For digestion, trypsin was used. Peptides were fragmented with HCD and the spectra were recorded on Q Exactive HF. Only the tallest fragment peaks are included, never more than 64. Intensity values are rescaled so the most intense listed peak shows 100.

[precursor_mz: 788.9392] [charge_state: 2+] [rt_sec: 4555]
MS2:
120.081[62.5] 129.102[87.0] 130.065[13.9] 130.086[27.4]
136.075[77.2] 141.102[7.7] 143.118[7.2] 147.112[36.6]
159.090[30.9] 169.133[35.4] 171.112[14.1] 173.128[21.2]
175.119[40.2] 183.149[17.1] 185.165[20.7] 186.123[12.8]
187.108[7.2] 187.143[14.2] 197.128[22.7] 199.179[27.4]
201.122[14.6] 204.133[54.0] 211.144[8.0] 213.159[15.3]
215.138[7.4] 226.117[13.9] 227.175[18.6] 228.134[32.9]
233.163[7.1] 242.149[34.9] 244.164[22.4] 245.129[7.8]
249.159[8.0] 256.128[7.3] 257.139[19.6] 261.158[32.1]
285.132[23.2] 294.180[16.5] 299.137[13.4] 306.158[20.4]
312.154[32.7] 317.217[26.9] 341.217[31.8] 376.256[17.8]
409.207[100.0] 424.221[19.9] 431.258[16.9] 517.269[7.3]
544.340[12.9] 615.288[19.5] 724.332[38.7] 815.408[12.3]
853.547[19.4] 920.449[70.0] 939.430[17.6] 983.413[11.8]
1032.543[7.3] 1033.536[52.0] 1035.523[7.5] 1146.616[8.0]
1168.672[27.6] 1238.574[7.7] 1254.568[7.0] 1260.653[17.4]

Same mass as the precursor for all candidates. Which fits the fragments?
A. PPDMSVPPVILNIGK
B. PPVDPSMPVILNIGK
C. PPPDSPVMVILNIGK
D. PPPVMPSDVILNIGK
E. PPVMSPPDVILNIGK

Answer: B (PPVDPSMPVILNIGK).

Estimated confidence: confident
Fragment matches: b4+ 409.21, y1-H2O+ 129.10, b9+ 920.45, y2+ 204.13, b10+ 1033.54, b7+ 724.33, y1+ 147.11, internal-PVD 312.15, internal-ILN 341.22, y11+ 1168.67, y1-NH3+ 130.09, y3+ 317.22, y8+ 853.55, b12+ 1260.65, y4+ 431.26, b3+ 294.18, y5+ 544.34, y2-H2O+ 186.12, b11+ 1146.62, y2-NH3+ 187.11